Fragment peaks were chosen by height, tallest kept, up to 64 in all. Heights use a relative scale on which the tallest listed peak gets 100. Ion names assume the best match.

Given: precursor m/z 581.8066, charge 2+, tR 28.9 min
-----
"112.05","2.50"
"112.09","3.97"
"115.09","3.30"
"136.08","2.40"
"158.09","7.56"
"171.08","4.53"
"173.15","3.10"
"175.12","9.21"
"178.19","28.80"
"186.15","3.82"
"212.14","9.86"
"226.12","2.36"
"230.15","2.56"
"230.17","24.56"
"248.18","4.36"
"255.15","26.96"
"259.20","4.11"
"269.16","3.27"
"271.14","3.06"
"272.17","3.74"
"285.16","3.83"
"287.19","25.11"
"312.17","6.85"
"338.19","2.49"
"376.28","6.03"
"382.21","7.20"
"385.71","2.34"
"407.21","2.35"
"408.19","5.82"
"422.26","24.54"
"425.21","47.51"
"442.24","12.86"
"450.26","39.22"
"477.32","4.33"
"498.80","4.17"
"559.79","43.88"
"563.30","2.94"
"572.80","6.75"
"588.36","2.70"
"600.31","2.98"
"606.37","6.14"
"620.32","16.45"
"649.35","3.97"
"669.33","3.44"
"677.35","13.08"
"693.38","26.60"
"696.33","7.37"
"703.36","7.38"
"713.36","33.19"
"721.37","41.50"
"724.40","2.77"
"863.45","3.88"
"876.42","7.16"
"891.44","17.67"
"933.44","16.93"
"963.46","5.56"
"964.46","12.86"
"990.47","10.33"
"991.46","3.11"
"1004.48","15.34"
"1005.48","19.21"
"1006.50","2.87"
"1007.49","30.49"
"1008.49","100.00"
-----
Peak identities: 112.09 imm. R-NH3 | 136.08 imm. Y | 158.09 y1-NH3 | 171.08 int(P[+15.9949]G) | 175.12 y1 | 230.17 tag ion | 255.15 y2-NH3 | 259.20 a1 | 272.17 y2 | 287.19 b1 | 312.17 y3-NH3 | 422.26 a2 | 425.21 y4-NH3 | 442.24 y4 | 450.26 b2 | 563.30 b3 | 572.80 p-H2O++ | 600.31 y6 | 620.32 b4 | 693.38 a5 | 696.33 y7-NH3 | 703.36 b5-H2O | 713.36 y7 | 721.37 b5 | 863.45 a7 | 876.42 y8 | 891.44 b7
Suggested sequence: [+229.1629]-GYP[+15.9949]GTP[+15.9949]GPR (0.75)
Measured neutral mass: 1161.599 Da

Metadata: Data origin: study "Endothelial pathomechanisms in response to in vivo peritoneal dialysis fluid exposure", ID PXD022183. The biological material was derived from Homo sapiens. Digestion protease: trypsin. Mass spectrometer Q Exactive, fragmentation HCD.